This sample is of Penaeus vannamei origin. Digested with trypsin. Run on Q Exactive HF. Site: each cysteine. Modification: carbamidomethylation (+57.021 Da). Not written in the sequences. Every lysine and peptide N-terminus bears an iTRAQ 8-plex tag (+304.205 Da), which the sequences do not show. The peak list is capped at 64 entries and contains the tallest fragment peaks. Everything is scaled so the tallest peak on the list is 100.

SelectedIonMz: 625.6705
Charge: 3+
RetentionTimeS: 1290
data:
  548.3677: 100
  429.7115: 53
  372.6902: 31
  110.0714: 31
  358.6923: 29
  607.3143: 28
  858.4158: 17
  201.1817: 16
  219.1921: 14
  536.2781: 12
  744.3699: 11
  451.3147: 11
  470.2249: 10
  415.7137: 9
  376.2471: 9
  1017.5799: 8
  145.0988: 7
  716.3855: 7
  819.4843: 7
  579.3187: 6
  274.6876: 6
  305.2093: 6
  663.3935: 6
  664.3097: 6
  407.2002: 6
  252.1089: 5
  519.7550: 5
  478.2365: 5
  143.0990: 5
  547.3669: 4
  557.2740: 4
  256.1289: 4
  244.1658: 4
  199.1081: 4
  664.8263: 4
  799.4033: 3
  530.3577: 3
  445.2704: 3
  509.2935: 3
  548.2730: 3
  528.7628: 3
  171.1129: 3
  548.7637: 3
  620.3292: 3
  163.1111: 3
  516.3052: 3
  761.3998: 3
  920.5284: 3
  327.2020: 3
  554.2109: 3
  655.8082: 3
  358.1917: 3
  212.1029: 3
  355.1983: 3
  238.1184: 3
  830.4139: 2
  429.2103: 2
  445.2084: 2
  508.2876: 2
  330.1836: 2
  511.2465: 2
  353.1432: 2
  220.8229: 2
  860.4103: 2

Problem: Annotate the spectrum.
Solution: 451.3147 y1 +K, 548.3677 y2 +P, 274.6876 y2(2+), 663.3935 y3 +D, 819.4843 y5 +GV, 920.5284 y6 +T, 1017.5799 y7 +P, 509.2935 y7(2+), 376.2471 b1 +A, 536.2781 b2 +C, 607.3143 b3 +A, 744.3699 b4 +H, 372.6902 b4(2+), 858.4158 b5 +N, 429.7115 b5(2+), 478.2365 b6(2+) +P, 528.7628 b7(2+) +T, 557.2740 b8(2+) +G, 530.3577 y2-18, 519.7550 b7-18(2+), 548.7637 b8-17(2+), 655.8082 b10-17(2+), 508.2876 a2, 579.3187 a3, 830.4139 a5, 171.1129 PT-28 internal, 199.1081 PT internal, 212.1029 NP internal, 238.1184 PTG-18 internal, 252.1089 HN internal, 256.1289 PTG internal, 355.1983 PTGV internal, 470.2249 PTGVD internal, 110.0714 imm. H, 305.2093 tag ion

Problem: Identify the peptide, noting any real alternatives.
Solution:
  ACAHNPTGVDPK | high, 99%

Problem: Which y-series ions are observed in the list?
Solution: y1, y2, y3, y5, y6 and y7.

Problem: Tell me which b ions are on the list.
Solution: b1, b2, b3, b4, b5, b6, b7 and b8.